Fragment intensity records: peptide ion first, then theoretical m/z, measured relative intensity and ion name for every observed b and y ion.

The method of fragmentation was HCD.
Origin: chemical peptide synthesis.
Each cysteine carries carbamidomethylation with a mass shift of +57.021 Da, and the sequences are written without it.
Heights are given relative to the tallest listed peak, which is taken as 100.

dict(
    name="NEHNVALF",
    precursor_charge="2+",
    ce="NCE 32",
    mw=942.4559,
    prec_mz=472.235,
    peak_mz=[166.086,279.170,297.635,333.154,381.152,495.195,594.263,665.300,778.384],
    intensity=[100,22,6,3,21,45,67,100,14],
    assignment=["y1+","y2+","b5++","b6++","b3+","b4+","b5+","b6+","b7+"]
)

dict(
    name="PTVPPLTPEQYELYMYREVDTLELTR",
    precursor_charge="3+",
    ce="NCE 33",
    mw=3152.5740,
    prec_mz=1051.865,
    peak_mz=[175.119,199.108,276.167,298.176,389.251,395.229,518.293,631.377,706.413,732.425,763.388,844.919,847.452,901.461,946.520,965.983,1047.514,1075.563,1104.538,1111.544,1176.065,1224.591,1275.115,1331.657,1380.183,1394.727],
    intensity=[30,55,5,10,27,8,5,2,5,100,5,5,8,18,8,5,10,8,2,15,8,85,20,12,32,2],
    assignment=["y1+","b2+","y2+","b3+","y3+","b4+","y4+","y5+","b7+","y6+","y12++","y13++","y7+","y14++","y8+","y15++","y16++","y9+","b18++","y17++","y18++","y19++","y20++","y21++","y22++","y11+"]
)

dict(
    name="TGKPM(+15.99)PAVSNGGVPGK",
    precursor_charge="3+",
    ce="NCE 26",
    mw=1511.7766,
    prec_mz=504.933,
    peak_mz=[147.113,159.076,204.134,266.133,287.171,301.187,314.660,350.178,358.190,399.713,407.725,443.229,457.277,491.769,500.250,514.298,528.761,531.260,557.271,613.814,628.341,699.349,706.372,715.373,798.418,814.442,885.450,982.532,1113.536],
    intensity=[4,2,6,5,4,86,17,100,5,18,1,7,6,6,1,30,3,27,15,3,23,29,5,67,21,45,7,2,4],
    assignment=["y1+","b2+","y2+","b5++","b3+","y3+","b6++","b7++","y8++","b8++","y9++","b9++","y5+","y11++","b10++","y6+","b11++","b5+","b12++","y13++","y7+","b7+","y15++","y8+","b8+","y9+","b9+","y11+","b12+"]
)

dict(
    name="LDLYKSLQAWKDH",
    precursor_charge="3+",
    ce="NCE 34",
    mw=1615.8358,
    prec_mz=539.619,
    peak_mz=[156.077,200.103,229.118,271.104,293.143,328.661,342.202,392.690,399.199,449.233,492.749,505.266,556.796,585.278,633.361,638.328,656.315,694.870,720.393,731.390,752.383,784.374,833.477,897.458,961.535,984.490,1112.585,1275.648],
    intensity=[100,3,89,65,5,6,16,3,44,2,6,3,51,36,2,47,45,29,9,1,45,13,3,13,1,45,11,3],
    assignment=["y1+","y3++","b2+","y2+","y4++","y5++","b3+","y6++","y3+","y7++","y8++","b4+","y9++","y4+","b5+","y10++","y5+","y11++","b6+","b12++","y12++","y6+","b7+","y7+","b8+","y8+","y9+","y10+"]
)